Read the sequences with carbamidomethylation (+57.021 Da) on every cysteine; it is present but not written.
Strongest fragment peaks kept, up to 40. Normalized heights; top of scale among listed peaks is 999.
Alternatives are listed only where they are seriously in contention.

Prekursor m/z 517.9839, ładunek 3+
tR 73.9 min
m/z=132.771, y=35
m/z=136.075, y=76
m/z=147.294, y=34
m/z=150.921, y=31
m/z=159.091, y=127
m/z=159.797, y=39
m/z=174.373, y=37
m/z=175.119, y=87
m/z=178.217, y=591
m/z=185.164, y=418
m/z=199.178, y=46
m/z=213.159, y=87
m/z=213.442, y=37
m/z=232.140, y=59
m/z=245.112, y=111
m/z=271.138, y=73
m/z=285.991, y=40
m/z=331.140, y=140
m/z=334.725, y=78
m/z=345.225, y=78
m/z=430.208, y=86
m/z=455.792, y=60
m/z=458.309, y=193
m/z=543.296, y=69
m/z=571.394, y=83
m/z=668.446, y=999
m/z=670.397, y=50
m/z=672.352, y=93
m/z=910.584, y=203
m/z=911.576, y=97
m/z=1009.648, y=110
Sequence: LVSGWVK[+114.0429]PIIIGR - confident
Modifications: a diglycine remnant of ubiquitin on K7
Mass error: +0.1 ppm
Cleavages seen: 9 of 12
Organism: Homo sapiens
Annotated peaks: imm W (159.091) | y1+ (175.119) | a2+ (185.164) | b2+ (213.159) | y2+ (232.140) | int. SGW (331.140) | y6++ (334.725) | y3+ (345.225) | int. VSGW (430.208) | y7++ (455.792) | y4+ (458.309) | b5+ (543.296) | y5+ (571.394) | y6+ (668.446) | y11++ (670.397) | y7+ (910.584) | y8+ (1009.648)

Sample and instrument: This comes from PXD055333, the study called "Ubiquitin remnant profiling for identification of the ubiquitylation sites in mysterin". The sample was sourced from Homo sapiens. Sample conditions: strain: HEK293T; material: cells; genotype: mysterin RING finger mutant (H4014N) overexpression; extract: K-ε-GG ubiquitin remnant peptide enrichment. The digestion used trypsin. Precursors were fragmented using HCD; instrument: Orbitrap Fusion Lumos.